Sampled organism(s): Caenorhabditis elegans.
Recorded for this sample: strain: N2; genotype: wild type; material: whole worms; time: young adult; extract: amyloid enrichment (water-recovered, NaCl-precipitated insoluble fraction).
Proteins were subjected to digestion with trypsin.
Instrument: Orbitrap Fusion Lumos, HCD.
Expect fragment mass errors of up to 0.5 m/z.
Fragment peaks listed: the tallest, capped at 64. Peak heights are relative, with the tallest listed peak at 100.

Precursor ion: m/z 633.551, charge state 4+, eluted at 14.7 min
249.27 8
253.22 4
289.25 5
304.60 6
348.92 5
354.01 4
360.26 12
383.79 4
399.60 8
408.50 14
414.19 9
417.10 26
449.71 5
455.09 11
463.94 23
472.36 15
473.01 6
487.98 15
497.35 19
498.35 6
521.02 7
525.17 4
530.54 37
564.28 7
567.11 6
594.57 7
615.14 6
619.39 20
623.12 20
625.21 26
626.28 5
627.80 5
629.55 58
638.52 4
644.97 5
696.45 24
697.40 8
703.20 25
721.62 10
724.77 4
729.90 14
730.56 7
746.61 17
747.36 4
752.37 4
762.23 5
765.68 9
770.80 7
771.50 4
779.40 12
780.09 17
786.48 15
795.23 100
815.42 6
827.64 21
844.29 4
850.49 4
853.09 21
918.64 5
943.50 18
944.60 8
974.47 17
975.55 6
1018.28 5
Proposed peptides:
1) LRKEC(+57.02)QQPSC(+57.02)GGGVFMAQHANR (near certain, 99%)
Modified residues: carbamidomethylation on C5 and carbamidomethylation on C10; Monoisotopic mass: 2530.1740 Da; Backbone bonds with an ion: 13 of 21; Protein match: Ubiquitin-like protein 1-ribosomal protein eS31 fusion protein (rps-27A, P37165); Protein positions: 111-132; Species: Caenorhabditis elegans; Measured neutral mass: 2530.175 Da
Fragment matches: 289.25 (y2 +NR) | 360.26 (y3 +A) | 497.35 (y4 +H) | 249.27 (y4²⁺) | 696.45 (y6 +AQ) | 414.19 (y7²⁺ +M) | 974.47 (y8 +F) | 487.98 (y8²⁺) | 594.57 (y11²⁺ +GGV) | 623.12 (y12²⁺ +G) | 703.20 (y13²⁺ +C(+57.02)) | 746.61 (y14²⁺ +S) | 795.23 (y15²⁺ +P) | 530.54 (y15³⁺) | 815.42 (b6) | 408.50 (b6²⁺) | 943.50 (b7 +Q) | 472.36 (b7²⁺) | 729.90 (b13²⁺) | 779.40 (b14²⁺ +V) | 853.09 (b15²⁺ +F) | 918.64 (b16²⁺ +M) | 253.22 (b2-NH3) | 498.35 (y4+i) | 697.40 (y6+i) | 944.60 (b7+i) | 975.55 (y8+i)